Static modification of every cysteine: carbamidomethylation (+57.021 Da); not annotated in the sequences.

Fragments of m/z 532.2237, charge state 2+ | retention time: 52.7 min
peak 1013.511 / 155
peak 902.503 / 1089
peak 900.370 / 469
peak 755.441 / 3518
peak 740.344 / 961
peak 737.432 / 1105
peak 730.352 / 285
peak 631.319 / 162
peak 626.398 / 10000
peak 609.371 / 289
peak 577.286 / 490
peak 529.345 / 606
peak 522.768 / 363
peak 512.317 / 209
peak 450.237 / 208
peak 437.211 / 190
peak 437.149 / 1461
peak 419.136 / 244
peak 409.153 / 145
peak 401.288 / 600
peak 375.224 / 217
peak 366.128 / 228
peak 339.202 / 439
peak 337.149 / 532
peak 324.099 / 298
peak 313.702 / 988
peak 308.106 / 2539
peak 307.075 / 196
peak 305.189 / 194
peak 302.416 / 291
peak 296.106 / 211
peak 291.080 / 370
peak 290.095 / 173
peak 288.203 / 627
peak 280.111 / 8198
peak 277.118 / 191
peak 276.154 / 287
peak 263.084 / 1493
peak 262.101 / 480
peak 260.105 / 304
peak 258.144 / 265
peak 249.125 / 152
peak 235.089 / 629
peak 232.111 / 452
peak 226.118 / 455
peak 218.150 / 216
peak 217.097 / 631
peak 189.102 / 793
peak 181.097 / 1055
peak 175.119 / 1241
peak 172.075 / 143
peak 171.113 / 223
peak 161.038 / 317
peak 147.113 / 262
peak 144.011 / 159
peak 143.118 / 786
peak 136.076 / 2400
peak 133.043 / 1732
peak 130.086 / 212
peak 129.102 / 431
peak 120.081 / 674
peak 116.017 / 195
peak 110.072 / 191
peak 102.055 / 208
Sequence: YCYSDVEK 90%
Chemical formula: C46H66N10O17S
Monoisotopic mass: 1062.4328 Da
Explained intensity: 15%
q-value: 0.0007
Protein: Hemopexin (HPX, P02790)
Protein's organism: Homo sapiens
Neutral mass: 1062.433 Da
Stretches of unproven order: S4-D5
Ions assigned: 102.055 immonium E; 129.102 y1-18; 130.086 y1-17; 133.043 immonium C(cam); 136.076 immonium Y; 147.113 y1; 258.144 y2-18; 276.154 y2; 296.106 a2; 324.099 b2; 375.224 y3; 577.286 y5; 740.344 y6; 900.370 y7

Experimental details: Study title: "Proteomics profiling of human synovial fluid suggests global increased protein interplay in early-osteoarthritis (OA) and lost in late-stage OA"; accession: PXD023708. The sample was prepared from Homo sapiens. Conditions of this sample: material: synovial fluid; clinical group: knee osteoarthritis. Proteins were digested with trypsin. Instrument used: Q Exactive HF-X. Fragmentation used: HCD.